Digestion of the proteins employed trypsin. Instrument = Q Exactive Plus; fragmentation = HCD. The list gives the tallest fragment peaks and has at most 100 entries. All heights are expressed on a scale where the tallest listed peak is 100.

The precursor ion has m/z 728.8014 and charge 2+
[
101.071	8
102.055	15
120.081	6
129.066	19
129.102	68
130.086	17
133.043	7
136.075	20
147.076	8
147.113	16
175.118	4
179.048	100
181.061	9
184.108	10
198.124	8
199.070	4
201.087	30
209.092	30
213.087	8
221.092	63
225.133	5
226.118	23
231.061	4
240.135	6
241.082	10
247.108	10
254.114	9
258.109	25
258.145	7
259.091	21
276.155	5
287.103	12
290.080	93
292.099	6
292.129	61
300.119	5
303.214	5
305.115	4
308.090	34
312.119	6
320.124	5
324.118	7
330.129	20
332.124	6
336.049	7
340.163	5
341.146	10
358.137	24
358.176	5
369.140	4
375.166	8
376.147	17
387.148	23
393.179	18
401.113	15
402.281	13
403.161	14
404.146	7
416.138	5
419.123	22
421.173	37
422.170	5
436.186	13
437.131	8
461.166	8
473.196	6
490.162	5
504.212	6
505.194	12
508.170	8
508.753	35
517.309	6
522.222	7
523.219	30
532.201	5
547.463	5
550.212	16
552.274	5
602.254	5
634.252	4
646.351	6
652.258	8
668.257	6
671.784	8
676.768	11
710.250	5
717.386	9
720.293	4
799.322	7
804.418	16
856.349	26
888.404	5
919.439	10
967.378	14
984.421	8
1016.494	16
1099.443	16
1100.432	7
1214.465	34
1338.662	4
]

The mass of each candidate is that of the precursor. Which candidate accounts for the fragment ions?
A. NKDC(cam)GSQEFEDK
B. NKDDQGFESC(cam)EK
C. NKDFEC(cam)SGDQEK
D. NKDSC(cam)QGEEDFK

Option B. For the b and y ions, the match counts are 6 for A, 14 for B, 7 for C and 6 for D.

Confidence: 99%
Fragment matches: imm Q at 101.07, imm E at 102.06, imm F at 120.08, y1-18 at 129.10, y1-17 at 130.09, imm C(cam) at 133.04, y1 at 147.11, b2-18 at 225.13, b2-17 at 226.12, y2-18 at 258.15, y2 at 276.16, b3-18 at 340.16, b3-17 at 341.15, b3 at 358.18, y3 at 436.19, b4 at 473.20, y4 at 523.22, y9^2 at 550.21, y5-18 at 634.25, y5 at 652.26, y11^2 at 671.78, parent-17^2 at 720.29, y6 at 799.32, y7 at 856.35, y8-17 at 967.38, y8 at 984.42, y9 at 1099.44, y10 at 1214.47